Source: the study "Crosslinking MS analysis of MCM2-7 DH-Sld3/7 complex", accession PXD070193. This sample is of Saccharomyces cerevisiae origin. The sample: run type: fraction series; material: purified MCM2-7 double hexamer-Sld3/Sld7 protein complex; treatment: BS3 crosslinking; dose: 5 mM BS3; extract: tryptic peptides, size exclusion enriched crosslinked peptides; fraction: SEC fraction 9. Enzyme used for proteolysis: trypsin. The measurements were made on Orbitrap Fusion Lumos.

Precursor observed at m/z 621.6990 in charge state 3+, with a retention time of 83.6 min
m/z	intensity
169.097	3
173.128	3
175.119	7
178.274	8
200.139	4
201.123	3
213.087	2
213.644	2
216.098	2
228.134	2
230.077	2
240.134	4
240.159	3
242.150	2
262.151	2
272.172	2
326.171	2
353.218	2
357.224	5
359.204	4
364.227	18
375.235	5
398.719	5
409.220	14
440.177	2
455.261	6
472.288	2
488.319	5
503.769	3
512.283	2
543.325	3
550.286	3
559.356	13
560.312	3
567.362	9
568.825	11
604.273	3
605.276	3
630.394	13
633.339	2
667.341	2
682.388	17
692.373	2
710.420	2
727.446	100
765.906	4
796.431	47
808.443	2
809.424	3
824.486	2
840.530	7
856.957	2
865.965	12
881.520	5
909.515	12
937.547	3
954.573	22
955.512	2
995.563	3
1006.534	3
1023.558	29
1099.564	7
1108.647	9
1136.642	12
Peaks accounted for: 175.119 y1 +R | 262.151 y2 +S | 375.235 y3 +L | 488.319 y4 +L | 559.356 y5 +A | 630.394 y6 +A | 727.446 y7 +P | 364.227 y7 2+ | 840.530 y8 +L | 954.573 y9 +N | 357.224 b3 +RLS | 567.362 b5 +PL | 682.388 b6 +D | 796.431 b7 +N | 398.719 b7 2+ | 909.515 b8 +I | 455.261 b8 2+ | 1023.558 b9 +N | 512.283 b9 2+ | 1136.642 b10 +L | 568.825 b10 2+ | 710.420 y7-NH3 | 937.547 y9-NH3 | 1006.534 b9-NH3 | 503.769 b9-NH3 2+ | 560.312 b10-NH3 2+ | 881.520 a8 | 995.563 a9 | 1108.647 a10 | 169.097 internal PA | 173.128 internal LS-CO | 200.139 internal NI-CO | 201.123 internal LS | 228.134 internal NI | 230.077 internal DN | 240.134 internal PAA | 326.171 internal PLD | 353.218 internal LPAA | 667.341 internal PLDNIN
Sequence: RLSPLDNINLPAALLSR (99%)
Chemical formula: C82H143N25O24
Calculated mass: 1862.0738 Da
Precursor mass error: +0.7 ppm
Intensity explained: 82%
Backbone bonds with an ion: 13 of 16
Source protein: DNA replication licensing factor MCM7 (MCM7, P38132)
Species: Saccharomyces cerevisiae
Cleavage: one end was not made by the enzyme
Residues the ladder does not order: R1-S3, P4-L5